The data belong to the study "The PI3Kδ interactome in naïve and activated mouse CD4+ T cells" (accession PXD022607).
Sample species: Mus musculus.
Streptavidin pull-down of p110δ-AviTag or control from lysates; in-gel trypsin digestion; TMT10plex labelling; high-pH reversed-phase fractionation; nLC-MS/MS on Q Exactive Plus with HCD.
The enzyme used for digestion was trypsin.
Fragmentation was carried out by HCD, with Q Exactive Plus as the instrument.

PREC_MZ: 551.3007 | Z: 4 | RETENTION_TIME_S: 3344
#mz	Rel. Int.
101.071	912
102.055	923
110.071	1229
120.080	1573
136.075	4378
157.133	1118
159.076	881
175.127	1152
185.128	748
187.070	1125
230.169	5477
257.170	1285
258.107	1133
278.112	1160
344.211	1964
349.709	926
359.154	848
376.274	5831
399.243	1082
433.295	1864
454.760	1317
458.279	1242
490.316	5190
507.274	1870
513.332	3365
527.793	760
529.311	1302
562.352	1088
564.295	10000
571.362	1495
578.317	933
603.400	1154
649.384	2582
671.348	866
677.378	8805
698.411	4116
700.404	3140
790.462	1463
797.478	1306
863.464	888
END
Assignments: b3 at 564.295, b4 at 677.378, y1 at 376.274, cleaved tag at 230.169, immonium Y at 136.075, y4 at 698.411, y2 at 513.332, a4 at 649.384, b1 at 344.211, b2 at 507.274, b5 at 790.462, y6-NH3^2 at 454.760, y5 at 797.478, y2^2 at 257.170, immonium H at 110.071, int. EQ at 258.107, int. AD at 187.070, int. LA-CO at 157.133, y5^2 at 399.243, y8^2 at 578.317, y4^2 at 349.709, immonium E at 102.055, immonium Q at 101.071, int. AD-CO at 159.076, y10^2 at 671.348, int. TEQ at 359.154, y7^2 at 527.793, int. LA at 185.128
Likeliest peptide: [+229.1629]-NYGILADATEQVGQHK[+229.1629]
Est. probability: 0.99
Theoretical neutral mass: 2201.1846 Da | Precursor error: -5.0 ppm | Matched intensity: 76% | Cleavages seen: 12 of 15 | Source protein: Apoptosis inhibitor 5 (Api5, O35841) | Location: 10-25 | Observed mass: 2201.174 Da